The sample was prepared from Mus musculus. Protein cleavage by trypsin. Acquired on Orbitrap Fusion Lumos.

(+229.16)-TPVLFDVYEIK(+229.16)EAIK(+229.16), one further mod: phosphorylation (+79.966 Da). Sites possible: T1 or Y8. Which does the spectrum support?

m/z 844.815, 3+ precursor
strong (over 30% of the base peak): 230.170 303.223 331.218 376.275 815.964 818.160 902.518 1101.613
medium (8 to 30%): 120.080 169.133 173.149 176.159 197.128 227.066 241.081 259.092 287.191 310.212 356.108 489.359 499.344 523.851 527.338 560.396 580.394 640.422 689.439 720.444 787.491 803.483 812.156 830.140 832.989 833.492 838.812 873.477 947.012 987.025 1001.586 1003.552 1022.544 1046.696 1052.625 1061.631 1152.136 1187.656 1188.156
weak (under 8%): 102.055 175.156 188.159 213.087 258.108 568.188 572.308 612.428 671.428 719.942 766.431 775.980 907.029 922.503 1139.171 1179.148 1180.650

Ion evidence (b1 at 331.218, y9^2 at 815.964 and y14^2 at 1101.613) fits Y8, not T1. Y8 bears the modification, and the peptide is (+229.16)-TPVLFDVY(+79.97)EIK(+229.16)EAIK(+229.16).

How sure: confident
Labelled peaks:
imm. E 102.055
imm. F 120.080
internal-PV-CO 169.133
internal-PV 197.128
cleaved tag 230.170
a1 303.223
internal-PVL 310.212
b1 331.218
y1 376.275
y2 489.359
a3 499.344
y5^2 523.851
b3 527.338
y3 560.396
internal-PVLFD 572.308
y6^2 580.394
a4 612.428
b4 640.422
y4-H2O 671.428
y4 689.439
y8^2 766.431
b5 787.491
prec-H3PO4^3 812.156
y9^2 815.964
prec-H2O^3 838.812
y10^2 873.477
b6 902.518
b11^2 922.503
y11^2 947.012
b12^2 987.025
b7 1001.586
y12^2 1003.552
b13^2 1022.544
y5 1046.696
y14^2 1101.613